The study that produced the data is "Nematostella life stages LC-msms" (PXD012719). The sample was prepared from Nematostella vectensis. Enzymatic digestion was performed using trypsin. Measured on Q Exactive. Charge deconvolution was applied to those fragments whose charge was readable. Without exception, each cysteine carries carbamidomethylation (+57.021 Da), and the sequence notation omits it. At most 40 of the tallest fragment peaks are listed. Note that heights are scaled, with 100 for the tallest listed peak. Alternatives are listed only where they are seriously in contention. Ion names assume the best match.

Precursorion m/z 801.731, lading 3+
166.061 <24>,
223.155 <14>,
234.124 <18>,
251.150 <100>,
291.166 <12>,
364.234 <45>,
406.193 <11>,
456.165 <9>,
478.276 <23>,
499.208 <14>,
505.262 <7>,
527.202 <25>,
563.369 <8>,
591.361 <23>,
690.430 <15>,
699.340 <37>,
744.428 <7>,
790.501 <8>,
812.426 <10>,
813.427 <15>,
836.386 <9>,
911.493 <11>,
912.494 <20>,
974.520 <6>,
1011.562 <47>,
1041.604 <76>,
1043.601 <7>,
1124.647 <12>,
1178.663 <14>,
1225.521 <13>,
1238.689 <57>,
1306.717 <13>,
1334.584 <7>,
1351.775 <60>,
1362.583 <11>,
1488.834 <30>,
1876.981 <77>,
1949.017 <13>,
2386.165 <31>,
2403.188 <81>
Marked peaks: 744.43 = y7, 1041.60 = y10 +PTV, 1178.66 = y11 +H, 1306.72 = y13 +GA, 1876.98 = y18, 974.52 = y19++ +A, 456.17 = b4, 527.20 = b5 +A, 1225.52 = b12, 1362.58 = b13 +H, 499.21 = a5, 1334.58 = a13, 2403.19 = p
Peptide: CGTHAPGWMVGAHPTVAQGLVTR (more likely than not, 80%) / CGTHAPGWMVGAHPTVAQGIVTR (less likely, 10%)
Leucine and isoleucine cannot be told apart here.
Measured neutral mass: 2402.171 Da